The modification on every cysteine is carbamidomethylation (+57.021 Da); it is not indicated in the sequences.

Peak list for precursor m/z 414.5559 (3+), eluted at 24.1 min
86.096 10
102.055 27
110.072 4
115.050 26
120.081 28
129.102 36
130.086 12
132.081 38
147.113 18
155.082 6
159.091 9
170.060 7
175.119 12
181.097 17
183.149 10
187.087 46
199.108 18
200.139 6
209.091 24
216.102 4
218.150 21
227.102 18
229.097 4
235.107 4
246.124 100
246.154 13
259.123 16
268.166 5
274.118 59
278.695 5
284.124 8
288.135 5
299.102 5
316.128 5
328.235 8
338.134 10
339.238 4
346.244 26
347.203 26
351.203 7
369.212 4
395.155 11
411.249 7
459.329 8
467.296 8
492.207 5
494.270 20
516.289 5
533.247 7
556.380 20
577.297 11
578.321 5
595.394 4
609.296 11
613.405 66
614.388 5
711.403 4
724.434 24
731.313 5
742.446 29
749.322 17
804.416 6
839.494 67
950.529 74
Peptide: SWEPEGPIKAK
Confidence: 99%
Error: +0.5 ppm | Protein: Serine aminopeptidase S33 domain-containing protein (SMACR_06635, A0A8S8ZP31) | Protein's organism: Sordaria macrospora | Order not shown by the fragments: S1-W2
Peak assignments:
147.113,y1 +K
218.150,y2 +A
346.244,y3 +K
459.329,y4 +I
556.380,y5 +P
278.695,y5++
613.405,y6 +G
742.446,y7 +E
839.494,y8 +P
274.118,b2 +SW
129.102,y1-H2O
130.086,y1-NH3
200.139,y2-H2O
328.235,y3-H2O
724.434,y7-H2O
411.249,y8-H2O++
950.529,y9-H2O
246.124,a2
155.082,internal-GP
199.108,internal-EP-CO
209.091,internal-EP-H2O
227.102,internal-EP
268.166,internal-GPI
284.124,internal-PEG
288.135,internal-WE-CO
316.128,internal-WE
339.238,internal-PIK
86.096,imm(L/I)
102.055,imm(E)
159.091,imm(W)

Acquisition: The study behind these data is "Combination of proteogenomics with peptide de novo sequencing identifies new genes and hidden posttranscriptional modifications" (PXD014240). The analysed material came from Sordaria macrospora. The sample: strain: R19027 (wild type); genotype: wild type; genome: PRJNA391581; material: mycelium; time: 7 days; medium: BMM liquid medium; method: trypsin digestion, pH 8. For digestion, trypsin was used.